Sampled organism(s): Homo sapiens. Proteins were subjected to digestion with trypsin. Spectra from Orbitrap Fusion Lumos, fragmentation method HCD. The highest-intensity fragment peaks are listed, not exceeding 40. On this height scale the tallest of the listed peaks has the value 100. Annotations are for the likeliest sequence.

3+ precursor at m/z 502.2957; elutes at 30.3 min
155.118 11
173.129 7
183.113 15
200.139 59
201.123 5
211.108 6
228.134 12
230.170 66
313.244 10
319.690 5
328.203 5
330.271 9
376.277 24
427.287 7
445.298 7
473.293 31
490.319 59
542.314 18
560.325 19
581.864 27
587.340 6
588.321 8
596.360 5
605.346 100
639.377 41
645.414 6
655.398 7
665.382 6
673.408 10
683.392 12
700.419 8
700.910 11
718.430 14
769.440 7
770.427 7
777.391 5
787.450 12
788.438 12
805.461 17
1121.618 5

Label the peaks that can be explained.
173.129 internal SI-CO | 183.113 internal SI-H2O | 200.139 a2 | 201.123 internal SI | 211.108 b2-NH3 | 228.134 b2 | 230.170 tag ion | 376.277 y1 | 427.287 internal K(tmt)S-H2O | 445.298 internal K(tmt)S | 473.293 y2-NH3 | 490.319 y2 | 542.314 internal DK(tmt)S-H2O | 560.325 internal DK(tmt)S | 581.864 y6^2 | 587.340 y3-H2O | 588.321 y3-NH3 | 605.346 y3 | 639.377 y7^2 | 673.408 internal LDK(tmt)S | 683.392 b4-NH3 | 700.419 b4 | 718.430 y4 | 769.440 b5-H2O | 770.427 b5-NH3 | 787.450 b5 | 788.438 y5-NH3 | 805.461 y5

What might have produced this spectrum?
NLDK(tmt)SIDNK(tmt) [99%]

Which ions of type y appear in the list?
y1, y2, y3, y4, y5, y6 and y7.